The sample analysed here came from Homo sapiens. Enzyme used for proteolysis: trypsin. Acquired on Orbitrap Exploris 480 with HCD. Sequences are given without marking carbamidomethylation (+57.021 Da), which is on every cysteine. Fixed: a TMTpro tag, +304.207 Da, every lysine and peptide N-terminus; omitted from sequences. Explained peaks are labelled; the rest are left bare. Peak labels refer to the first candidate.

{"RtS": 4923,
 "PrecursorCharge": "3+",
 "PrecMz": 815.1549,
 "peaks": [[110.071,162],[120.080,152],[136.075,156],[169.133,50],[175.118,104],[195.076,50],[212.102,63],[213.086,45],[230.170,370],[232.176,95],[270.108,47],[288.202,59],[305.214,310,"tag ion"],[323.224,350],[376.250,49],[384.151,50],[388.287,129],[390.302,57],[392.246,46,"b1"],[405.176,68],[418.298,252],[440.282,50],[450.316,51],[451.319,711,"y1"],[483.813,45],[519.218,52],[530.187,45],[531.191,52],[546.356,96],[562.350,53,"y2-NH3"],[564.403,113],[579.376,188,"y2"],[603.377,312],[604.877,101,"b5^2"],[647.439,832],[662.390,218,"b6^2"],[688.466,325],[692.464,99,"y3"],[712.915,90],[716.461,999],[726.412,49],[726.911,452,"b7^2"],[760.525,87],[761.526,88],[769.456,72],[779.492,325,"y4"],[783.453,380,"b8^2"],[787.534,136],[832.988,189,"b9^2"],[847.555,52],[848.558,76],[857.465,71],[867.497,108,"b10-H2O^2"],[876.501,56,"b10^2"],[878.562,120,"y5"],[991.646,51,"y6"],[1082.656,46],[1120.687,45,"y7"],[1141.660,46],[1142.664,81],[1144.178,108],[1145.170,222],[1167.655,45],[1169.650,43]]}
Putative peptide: SKQLE[+14.0157]DELVSLQK
ID confidence: fair
Alternative assignments: SKQLED[+14.0157]ELVSLQK - speculative
Neutral mass: 2442.443 Da